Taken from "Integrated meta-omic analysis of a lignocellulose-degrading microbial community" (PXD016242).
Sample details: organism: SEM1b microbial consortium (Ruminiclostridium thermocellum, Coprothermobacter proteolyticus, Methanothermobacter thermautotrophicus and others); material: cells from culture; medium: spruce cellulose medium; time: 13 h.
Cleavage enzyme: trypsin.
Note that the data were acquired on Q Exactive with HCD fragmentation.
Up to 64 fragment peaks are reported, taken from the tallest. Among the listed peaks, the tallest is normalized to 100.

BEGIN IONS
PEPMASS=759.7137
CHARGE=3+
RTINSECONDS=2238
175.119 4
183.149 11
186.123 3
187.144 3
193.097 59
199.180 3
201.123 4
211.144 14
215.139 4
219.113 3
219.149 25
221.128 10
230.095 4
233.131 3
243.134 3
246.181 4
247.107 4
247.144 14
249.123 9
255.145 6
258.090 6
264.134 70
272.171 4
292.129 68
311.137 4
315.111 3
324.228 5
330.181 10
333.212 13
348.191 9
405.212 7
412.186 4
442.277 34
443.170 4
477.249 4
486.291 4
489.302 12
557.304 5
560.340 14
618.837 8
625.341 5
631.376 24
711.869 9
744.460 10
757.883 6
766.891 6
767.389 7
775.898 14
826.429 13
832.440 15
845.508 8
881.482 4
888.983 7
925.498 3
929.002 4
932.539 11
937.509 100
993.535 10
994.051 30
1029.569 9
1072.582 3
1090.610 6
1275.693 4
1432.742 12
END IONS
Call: FVTFYSPC[+57.0215]GGAGTSTLAAGVSVK
Chance of being right: 99%
Calculated mass: 2276.1147 Da
Intensity explained: 25%
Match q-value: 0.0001
Source protein: TadZ-like receiver domain-containing protein (Cthe_1340, A3DF43)
Residues: 128-150
Species: Acetivibrio thermocellus
Order not fixed by the main ion series: F1-V2, F4-S6, P7-C8, G9-A11, G12-T13, G19-V20, V22-K23
Annotation:
m/z 246.181: y2
m/z 333.212: y3
m/z 489.302: y5
m/z 560.340: y6
m/z 631.376: y7
m/z 744.460: y8
m/z 845.508: y9
m/z 932.539: y10
m/z 1090.610: y12
m/z 1275.693: y15
m/z 766.891: y17^2
m/z 247.144: b2
m/z 348.191: b3
m/z 757.883: y17-H2O^2
m/z 330.181: b3-H2O
m/z 477.249: b4-H2O
m/z 219.149: a2
m/z 315.111: internal PC[+57.0215]G
m/z 412.186: internal TFY
m/z 443.170: internal PC[+57.0215]GGA
m/z 767.389: y17^2 iso1